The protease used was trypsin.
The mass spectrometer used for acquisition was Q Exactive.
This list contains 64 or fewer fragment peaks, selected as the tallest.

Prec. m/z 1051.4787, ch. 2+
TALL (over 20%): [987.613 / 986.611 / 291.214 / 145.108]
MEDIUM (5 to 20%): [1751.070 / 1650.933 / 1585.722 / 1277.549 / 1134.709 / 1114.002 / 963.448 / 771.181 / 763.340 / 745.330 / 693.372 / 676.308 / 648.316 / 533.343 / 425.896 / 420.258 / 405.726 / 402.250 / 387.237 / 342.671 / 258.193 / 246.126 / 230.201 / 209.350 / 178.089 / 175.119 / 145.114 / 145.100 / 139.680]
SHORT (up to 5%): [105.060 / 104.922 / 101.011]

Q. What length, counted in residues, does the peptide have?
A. 15 residues.

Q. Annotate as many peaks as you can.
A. 291.214 -> y1 +K[iTRAQ4plex] | 420.258 -> y2 +E | 533.343 -> y3 +I | 693.372 -> y4 +C[Carbamidomethyl] | 258.193 -> b1 +[iTRAQ4plex]-I | 387.237 -> b2 +E | 676.308 -> b4 +C[Carbamidomethyl]E | 763.340 -> b5 +S | 402.250 -> y2-H2O | 745.330 -> b5-H2O | 230.201 -> a1 | 648.316 -> a4 | 145.108 -> cleaved tag

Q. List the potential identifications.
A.
* [iTRAQ4plex]-IEC[Carbamidomethyl]ESAETTEDC[Carbamidomethyl]IEK[iTRAQ4plex] (0.99)